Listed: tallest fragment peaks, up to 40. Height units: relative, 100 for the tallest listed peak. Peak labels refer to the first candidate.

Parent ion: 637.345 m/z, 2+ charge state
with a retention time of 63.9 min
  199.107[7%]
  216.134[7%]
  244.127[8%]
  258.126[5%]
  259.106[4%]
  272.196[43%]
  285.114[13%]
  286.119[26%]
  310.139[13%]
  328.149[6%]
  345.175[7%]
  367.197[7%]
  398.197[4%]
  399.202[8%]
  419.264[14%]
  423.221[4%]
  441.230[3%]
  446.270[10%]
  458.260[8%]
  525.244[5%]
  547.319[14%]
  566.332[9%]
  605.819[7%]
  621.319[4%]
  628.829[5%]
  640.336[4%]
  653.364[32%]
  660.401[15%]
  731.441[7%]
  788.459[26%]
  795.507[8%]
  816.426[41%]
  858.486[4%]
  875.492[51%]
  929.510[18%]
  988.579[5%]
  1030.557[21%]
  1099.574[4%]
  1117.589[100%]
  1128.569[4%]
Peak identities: 875.492 [y9] | 788.459 [y8] | 660.401 [y6] | 547.319 [y5] | 446.270 [y4] | 731.441 [y7] | 628.829 [prec-NH3++] | 988.579 [y10] | 1099.574 [b11]
Candidates:
  (ac)-NELSGALTGLTR: fairly confident, 90%
PTMs: acetylation on the N-terminus
Theoretical neutral mass: 1272.6674 Da
From protein: Threonine--tRNA ligase 1, cytoplasmic (TARS1, P26639)
Protein positions: 443-454
Organism: Homo sapiens
Order not fixed by the main ion series: N1-E2, G9-T11

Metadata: Organism(s): Homo sapiens. Conditions of this sample: strain: BT-474; material: cultured breast cancer cells; extract: full proteome, hydrophilic strong anion exchange fractionation; fraction: 4. Protease for the digest: trypsin. Peptides were fragmented with HCD.